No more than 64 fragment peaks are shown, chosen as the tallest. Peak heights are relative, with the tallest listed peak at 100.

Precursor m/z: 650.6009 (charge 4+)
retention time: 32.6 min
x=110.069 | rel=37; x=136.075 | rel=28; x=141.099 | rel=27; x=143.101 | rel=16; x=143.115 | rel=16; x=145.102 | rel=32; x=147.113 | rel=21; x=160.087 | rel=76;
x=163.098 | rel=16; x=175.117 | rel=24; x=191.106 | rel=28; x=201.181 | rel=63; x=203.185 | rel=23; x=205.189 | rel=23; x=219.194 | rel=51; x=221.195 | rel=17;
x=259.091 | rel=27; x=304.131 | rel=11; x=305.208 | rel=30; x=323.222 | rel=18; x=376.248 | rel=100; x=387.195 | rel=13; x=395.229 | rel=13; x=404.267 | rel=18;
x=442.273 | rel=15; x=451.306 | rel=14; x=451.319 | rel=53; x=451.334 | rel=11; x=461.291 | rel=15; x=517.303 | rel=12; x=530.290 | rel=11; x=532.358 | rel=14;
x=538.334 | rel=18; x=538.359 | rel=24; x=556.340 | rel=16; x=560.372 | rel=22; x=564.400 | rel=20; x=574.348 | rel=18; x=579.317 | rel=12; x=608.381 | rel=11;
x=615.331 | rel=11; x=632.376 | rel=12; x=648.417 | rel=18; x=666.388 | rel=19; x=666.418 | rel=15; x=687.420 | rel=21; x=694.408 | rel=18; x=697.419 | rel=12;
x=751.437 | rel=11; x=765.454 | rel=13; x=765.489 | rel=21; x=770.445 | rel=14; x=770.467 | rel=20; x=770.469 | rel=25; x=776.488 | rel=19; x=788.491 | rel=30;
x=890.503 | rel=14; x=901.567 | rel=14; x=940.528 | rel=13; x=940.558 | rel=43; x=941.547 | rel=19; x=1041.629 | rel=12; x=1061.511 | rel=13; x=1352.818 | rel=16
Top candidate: [iTRAQ8plex]-APTLTIASNAGFDGTLVQSK[iTRAQ8plex]
Estimated confidence: fairly high, 90%
Other possibilities: n/a
Modifications: an iTRAQ 8-plex tag on the N-terminus and an iTRAQ 8-plex tag on K20; Precursor mass error: -28.2 ppm; Explained intensity: 24%; Bond coverage: 8 of 19
Matched peaks:
| m/z | ion |
|---|---|
| 451.319 | y1 |
| 538.359 | y2 |
| 666.418 | y3 |
| 765.489 | y4 |
| 376.248 | b1 |
| 574.348 | b3 |
| 788.491 | b5 |
| 901.567 | b6 |
| 556.340 | b3-H2O |
| 770.469 | b5-H2O |
| 1041.629 | b8-H2O |
| 442.273 | int(TLVQ) |

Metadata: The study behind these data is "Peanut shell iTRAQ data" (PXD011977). Organism of origin: Arachis hypogaea. Sample conditions: run type: fraction series; material: shell; extract: high-pH reversed-phase peptide fraction; itraq channels: mixed treatment conditions. Cleaved with trypsin. Acquisition instrument: TripleTOF 5600.